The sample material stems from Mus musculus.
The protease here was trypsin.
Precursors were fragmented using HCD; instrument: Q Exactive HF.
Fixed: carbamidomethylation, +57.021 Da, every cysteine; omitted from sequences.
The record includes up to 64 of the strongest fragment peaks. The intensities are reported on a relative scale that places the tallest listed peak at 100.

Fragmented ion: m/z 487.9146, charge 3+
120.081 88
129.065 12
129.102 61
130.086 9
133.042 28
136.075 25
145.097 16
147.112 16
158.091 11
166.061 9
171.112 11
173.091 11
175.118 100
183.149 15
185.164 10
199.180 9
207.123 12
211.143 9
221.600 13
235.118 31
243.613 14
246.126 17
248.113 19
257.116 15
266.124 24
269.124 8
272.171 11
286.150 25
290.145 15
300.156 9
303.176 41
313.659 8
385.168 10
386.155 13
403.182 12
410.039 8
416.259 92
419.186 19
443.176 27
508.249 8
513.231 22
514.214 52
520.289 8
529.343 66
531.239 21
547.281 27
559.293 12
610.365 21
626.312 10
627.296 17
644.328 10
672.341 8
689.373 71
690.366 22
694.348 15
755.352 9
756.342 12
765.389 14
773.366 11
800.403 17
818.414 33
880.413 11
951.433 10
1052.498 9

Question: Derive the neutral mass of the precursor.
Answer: 1460.722 Da, which is the difference m/z − 1.00728 multiplied by 3.

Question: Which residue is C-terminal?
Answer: Arginine, written R.

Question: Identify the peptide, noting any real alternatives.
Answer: QHHGALECLLQR (99%)

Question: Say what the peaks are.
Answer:
* 129.065 = internal-GA
* 133.042 = imm. C(cam)
* 158.091 = y1-17
* 175.118 = y1
* 221.600 = b4-18^2+
* 248.113 = b2-18
* 257.116 = b5-18^2+
* 266.124 = b2
* 286.150 = y2-17
* 303.176 = y2
* 313.659 = b6-18^2+
* 385.168 = b3-18
* 386.155 = b3-17
* 403.182 = b3
* 416.259 = y3
* 443.176 = b4-17
* 513.231 = b5-18
* 514.214 = b5-17
* 529.343 = y4
* 531.239 = b5
* 626.312 = b6-18
* 627.296 = b6-17
* 644.328 = b6
* 672.341 = y5-17
* 689.373 = y5
* 755.352 = b7-18
* 756.342 = b7-17
* 773.366 = b7
* 800.403 = y6-18
* 818.414 = y6
Looks chimeric with: KVIPHFTATADAFKEDR (4+, m/z 487.26): y2 290.145, y3 419.186, y4 547.281, y5 694.348, y6 765.389, y7 880.413, y9 1052.498